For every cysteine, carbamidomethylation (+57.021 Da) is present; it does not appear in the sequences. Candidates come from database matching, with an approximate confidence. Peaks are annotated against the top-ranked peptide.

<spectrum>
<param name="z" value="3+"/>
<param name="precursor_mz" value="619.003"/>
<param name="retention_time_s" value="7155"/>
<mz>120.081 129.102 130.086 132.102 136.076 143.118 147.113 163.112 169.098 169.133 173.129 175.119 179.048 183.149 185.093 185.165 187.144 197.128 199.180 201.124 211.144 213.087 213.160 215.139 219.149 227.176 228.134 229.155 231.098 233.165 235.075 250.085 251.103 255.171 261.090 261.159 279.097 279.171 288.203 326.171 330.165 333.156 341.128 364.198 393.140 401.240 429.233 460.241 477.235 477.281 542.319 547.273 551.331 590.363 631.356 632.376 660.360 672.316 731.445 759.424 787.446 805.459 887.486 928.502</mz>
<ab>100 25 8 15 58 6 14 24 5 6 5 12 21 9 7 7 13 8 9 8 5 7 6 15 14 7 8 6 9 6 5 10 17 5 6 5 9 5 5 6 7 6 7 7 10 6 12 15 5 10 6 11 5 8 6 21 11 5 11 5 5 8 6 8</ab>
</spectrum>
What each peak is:
147.113 y1
460.241 y4
547.273 y5
660.360 y6
759.424 y7
887.486 y9
364.198 b3
477.281 b4
590.363 b5
805.459 b7
129.102 y1-H2O
130.086 y1-NH3
787.446 b7-H2O
228.134 internal-GAV
136.076 imm(Y)
Top candidate: (ac)-AIHLITNYGAVLSPSEK
Probability: 0.85
Alternative assignments: something else [0.15]
Elemental formula: C84H135N21O26 | Share of listed intensity explained: 28% | Source protein: Interleukin-1 receptor-associated kinase 3 (IRAK3, Q9Y616) | Position in protein: 98-114 | Organism: Homo sapiens

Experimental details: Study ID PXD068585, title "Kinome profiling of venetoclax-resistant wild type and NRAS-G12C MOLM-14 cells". The sample comes from Homo sapiens. Conditions of this sample: strain: MOLM-14; material: cells; genotype: NRAS G12C; extract: multiplexed kinase inhibitor bead enrichment. The proteins were cleaved with trypsin. The measurements used Q Exactive HF as the mass spectrometer and HCD for fragmentation.